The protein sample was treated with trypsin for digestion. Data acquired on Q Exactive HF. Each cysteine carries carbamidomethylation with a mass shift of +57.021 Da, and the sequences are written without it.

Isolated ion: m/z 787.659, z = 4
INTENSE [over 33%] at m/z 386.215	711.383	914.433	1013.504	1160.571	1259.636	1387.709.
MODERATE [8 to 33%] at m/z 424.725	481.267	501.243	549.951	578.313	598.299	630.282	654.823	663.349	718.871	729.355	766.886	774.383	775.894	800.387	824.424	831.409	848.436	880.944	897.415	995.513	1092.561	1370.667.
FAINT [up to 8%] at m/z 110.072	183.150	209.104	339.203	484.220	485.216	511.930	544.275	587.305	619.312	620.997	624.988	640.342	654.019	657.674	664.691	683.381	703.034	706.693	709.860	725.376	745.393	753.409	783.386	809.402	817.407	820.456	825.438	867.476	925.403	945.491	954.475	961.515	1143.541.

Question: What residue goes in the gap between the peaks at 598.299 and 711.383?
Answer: With a residue mass of 113.084, leucine or isoleucine (L/I) matches the gap of 113.084.

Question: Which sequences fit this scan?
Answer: HAFEIIHLMTDKNPIQVFVNAVEN(deam)GGPR
How sure: 99%

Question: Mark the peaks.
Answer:
ion	m/z
immonium H	110.07
b(2)	209.10
PIQ internal	339.20
y(4)	386.22
b(7)^2	424.73
b(8)^2	481.27
y(5)-NH3	484.22
b(4)	485.22
y(5)	501.24
b(14)^3	549.95
b(5)	598.30
y(6)	630.28
b(11)^2	654.82
b(17)^3	663.35
b(12)-H2O^2	709.86
b(6)	711.38
b(12)^2	718.87
y(7)	729.36
b(19)^3	745.39
b(13)-H2O^2	766.89
b(13)^2	775.89
y(8)	800.39
b(14)^2	824.42
b(7)	848.44
y(9)-NH3	897.42
y(9)	914.43
b(8)	961.52
y(10)	1013.50
b(9)	1092.56
y(11)-NH3	1143.54
y(11)	1160.57
y(12)	1259.64
y(13)-NH3	1370.67
y(13)	1387.71

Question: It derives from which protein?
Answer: 40S ribosomal protein S5, putative (BN1205_102420, B9PPE8, Toxoplasma gondii), residues 83 to 110.

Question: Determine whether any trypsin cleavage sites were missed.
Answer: 1 altogether: after K12.

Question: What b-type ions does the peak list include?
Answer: b2, b4, b5, b6, b7, b8, b9, b11, b12, b13, b14, b17 and b19.

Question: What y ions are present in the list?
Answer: y4, y5, y6, y7, y8, y9, y10, y11, y12 and y13.